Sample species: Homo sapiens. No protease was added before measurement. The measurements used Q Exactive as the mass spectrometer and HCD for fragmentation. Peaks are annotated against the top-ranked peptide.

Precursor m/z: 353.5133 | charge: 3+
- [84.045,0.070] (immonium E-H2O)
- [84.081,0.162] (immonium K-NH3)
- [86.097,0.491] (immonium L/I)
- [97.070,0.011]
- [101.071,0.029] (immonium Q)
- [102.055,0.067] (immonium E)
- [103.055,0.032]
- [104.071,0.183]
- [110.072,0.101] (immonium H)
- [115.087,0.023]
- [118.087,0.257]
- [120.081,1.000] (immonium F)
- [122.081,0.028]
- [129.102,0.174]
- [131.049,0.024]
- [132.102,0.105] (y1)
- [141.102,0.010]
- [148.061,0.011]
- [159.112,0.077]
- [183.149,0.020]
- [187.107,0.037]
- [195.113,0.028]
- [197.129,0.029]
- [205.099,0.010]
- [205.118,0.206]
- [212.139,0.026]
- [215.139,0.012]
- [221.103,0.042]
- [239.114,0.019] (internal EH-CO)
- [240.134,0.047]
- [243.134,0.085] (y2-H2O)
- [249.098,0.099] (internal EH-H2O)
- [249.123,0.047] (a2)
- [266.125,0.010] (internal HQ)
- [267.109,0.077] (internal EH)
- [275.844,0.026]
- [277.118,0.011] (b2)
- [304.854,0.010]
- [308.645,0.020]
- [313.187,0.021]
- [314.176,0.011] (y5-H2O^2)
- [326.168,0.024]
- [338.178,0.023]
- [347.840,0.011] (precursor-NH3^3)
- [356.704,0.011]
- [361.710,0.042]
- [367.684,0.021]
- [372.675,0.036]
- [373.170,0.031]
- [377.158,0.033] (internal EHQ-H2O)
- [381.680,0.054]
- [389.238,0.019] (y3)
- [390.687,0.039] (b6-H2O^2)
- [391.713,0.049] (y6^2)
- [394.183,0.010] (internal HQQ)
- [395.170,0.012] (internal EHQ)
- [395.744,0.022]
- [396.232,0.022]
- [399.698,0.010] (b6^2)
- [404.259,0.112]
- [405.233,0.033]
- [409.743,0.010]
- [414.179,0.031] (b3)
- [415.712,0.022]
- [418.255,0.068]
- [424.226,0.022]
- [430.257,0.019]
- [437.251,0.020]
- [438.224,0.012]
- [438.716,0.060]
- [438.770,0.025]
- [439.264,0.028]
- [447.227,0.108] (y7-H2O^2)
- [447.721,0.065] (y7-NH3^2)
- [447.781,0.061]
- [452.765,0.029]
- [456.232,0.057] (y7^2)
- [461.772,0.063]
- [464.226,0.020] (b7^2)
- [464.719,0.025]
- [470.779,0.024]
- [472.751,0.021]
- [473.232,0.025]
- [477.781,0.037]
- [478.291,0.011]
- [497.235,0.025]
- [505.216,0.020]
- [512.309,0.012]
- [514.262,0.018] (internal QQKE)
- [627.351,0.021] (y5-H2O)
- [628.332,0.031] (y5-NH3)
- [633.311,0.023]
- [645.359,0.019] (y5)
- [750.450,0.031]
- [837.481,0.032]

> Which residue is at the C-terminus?
The residue is leucine or isoleucine (L/I).

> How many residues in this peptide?
8 residues long.

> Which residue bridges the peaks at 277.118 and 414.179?
Peak-to-peak difference 137.061; matches histidine (H), residue mass 137.059.

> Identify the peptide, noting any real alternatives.
FEHQQKEL, confident

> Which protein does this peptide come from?
Heat shock cognate 71 kDa protein (HSPA8, P11142), residues 592 to 599.